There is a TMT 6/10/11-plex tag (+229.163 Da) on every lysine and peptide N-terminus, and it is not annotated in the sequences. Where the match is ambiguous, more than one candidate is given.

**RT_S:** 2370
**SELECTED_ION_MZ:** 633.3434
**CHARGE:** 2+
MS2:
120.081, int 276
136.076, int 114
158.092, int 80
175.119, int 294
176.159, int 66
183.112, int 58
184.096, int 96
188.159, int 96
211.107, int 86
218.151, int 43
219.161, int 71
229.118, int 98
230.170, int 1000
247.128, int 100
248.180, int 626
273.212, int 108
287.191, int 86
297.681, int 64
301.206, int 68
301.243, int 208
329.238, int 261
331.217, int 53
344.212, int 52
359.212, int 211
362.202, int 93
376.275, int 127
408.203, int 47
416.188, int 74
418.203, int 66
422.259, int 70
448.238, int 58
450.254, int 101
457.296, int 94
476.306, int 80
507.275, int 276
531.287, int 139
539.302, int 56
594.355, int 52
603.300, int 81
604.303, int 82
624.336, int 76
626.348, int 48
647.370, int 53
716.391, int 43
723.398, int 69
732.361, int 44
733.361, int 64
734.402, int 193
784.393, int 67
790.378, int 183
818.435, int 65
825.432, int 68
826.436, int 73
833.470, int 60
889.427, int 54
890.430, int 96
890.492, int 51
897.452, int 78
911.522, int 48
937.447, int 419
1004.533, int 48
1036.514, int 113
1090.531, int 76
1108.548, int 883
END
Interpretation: VFGGGSVGGGSR [very high, 99%]
Mods: only the fixed ones
Formula: C51[13C]4H89N16[15N]O17
Monoisotopic mass: 1264.6727 Da
Error: -0.3 ppm
Intensity explained: 40%
Bonds covered: 9 of 11
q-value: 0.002
Protein match: Ejaculatory bulb-specific protein 2 (EbpII, Q23982)
Location: 28-39
Protein's organism: Drosophila melanogaster
Observed mass: 1264.672 Da
Order not shown by the fragments: none
Annotated peaks:
175.12  y1
733.36  y9
790.38  y10
937.45  y11
329.24  b1
476.31  b2
647.37  b5
734.40  b6
833.47  b7
890.49  b8
1004.53  b10
158.09  y1-NH3
416.19  y5-NH3
716.39  b6-H2O
301.24  a1
624.34  prec-H2O^2
120.08  imm. F
230.17  intact tag

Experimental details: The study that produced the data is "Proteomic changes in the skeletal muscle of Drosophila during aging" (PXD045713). Sample: Drosophila melanogaster. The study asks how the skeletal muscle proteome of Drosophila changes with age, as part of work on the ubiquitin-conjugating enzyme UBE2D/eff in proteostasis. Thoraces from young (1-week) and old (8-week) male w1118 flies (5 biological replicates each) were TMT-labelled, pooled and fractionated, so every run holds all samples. Sample details: run type: fraction series; strain: w1118; material: thorax (skeletal muscle), male; mixed conditions: age 1 week and 8 weeks; fraction: 3. The digesting enzyme was trypsin. MS2 spectra: HCD, acquired on Orbitrap Fusion.